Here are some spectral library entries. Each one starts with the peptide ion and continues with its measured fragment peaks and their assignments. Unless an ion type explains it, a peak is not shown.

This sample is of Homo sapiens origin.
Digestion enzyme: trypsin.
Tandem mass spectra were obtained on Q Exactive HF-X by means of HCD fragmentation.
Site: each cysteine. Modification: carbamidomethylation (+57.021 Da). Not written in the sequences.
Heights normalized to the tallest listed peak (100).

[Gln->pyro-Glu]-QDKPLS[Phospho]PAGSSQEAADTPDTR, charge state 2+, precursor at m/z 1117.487
m=276.167;h=38.3 y2
m=337.150;h=1.9 b3-H2O
m=355.163;h=1.3 b3
m=378.141;h=1.1 int(PLS[Phospho])
m=452.217;h=2.1 b4
m=471.222;h=2.3 y4-NH3
m=488.248;h=9.5 y4
m=537.307;h=2.2 a5
m=565.299;h=4.8 b5
m=589.294;h=30.9 y5
m=634.319;h=11.1 b6-H3PO4
m=704.322;h=5.1 y6
m=751.848;h=1.8 y15^2+
m=775.354;h=3.6 y7
m=786.356;h=5.4 y16-H3PO4^2+
m=802.415;h=6.5 b8-H3PO4
m=846.400;h=5.6 y8
m=859.425;h=2.5 b9-H3PO4
m=891.421;h=8.4 y18-H3PO4^2+
m=913.390;h=3.0 b18-H2O^2+
m=922.386;h=14.0 b18^2+
m=931.398;h=3.1 y18-H2O^2+
m=940.409;h=6.8 y18^2+
m=946.460;h=1.8 b10-H3PO4
m=955.461;h=4.9 y19-H3PO4^2+
m=971.381;h=14.2 b19-NH3^2+
m=975.436;h=4.3 y9
m=1004.463;h=2.3 y19^2+
m=1026.438;h=1.8 b10-H2O
m=1033.501;h=1.6 b11-H3PO4
m=1068.497;h=100.0 prec-H3PO4^2+
m=1085.488;h=1.9 y10-H2O
m=1108.482;h=5.6 prec-H2O^2+
m=1190.529;h=4.3 y11
m=1277.568;h=4.6 y12
m=1290.593;h=2.2 b13-H3PO4
m=1316.577;h=1.5 y13-H2O
m=1334.579;h=9.5 y13
m=1405.619;h=2.6 y14
m=1484.645;h=2.8 y15-H2O
m=1502.679;h=29.3 y15
m=1530.642;h=1.7 b15
m=1547.695;h=11.5 b16-H3PO4
m=1571.685;h=5.7 y16-H3PO4
m=1645.659;h=5.3 b16
m=1781.817;h=1.8 y18-H3PO4
m=1860.827;h=8.9 b19-H3PO4
Match confidence: 99%

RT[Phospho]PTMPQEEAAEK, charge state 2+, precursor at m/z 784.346
m=201.086;h=2.3 int(EA)
m=240.147;h=5.6 b2-H3PO4
m=258.145;h=9.8 y2-H2O
m=276.156;h=9.0 y2
m=320.111;h=2.8 b2-H2O
m=338.122;h=50.6 b2
m=347.192;h=9.0 y3
m=355.162;h=4.0 int(PQE)
m=418.230;h=8.9 y4
m=484.206;h=4.2 int(PQEE)
m=511.213;h=2.5 b8^2+
m=518.212;h=3.0 b4-H2O
m=526.743;h=4.2 b9-H3PO4^2+
m=547.274;h=6.1 y5
m=555.243;h=3.0 int(PQEEA)
m=562.264;h=4.6 b10-H3PO4^2+
m=569.286;h=5.7 b5-H3PO4
m=575.734;h=3.3 b9^2+
m=611.255;h=2.1 b10^2+
m=649.251;h=6.4 b5-H2O
m=666.333;h=3.7 b6-H3PO4
m=667.263;h=8.7 b5
m=676.315;h=2.9 y6
m=735.356;h=100.0 prec-H3PO4^2+
m=775.334;h=5.5 prec-H2O^2+
m=892.371;h=3.8 b7
m=901.427;h=16.6 y8
m=923.443;h=4.4 b8-H3PO4
m=1021.413;h=3.3 b8
m=1032.468;h=3.3 y9
m=1052.481;h=6.9 b9-H3PO4
m=1123.516;h=5.5 b10-H3PO4
m=1150.469;h=4.2 b9
m=1194.558;h=9.5 b11-H3PO4
m=1212.565;h=4.5 y11-H2O
m=1221.496;h=2.7 b10
m=1230.567;h=32.4 y11
m=1292.528;h=4.8 b11
m=1323.596;h=7.5 b12-H3PO4
m=1421.575;h=4.1 b12
Match confidence: 99%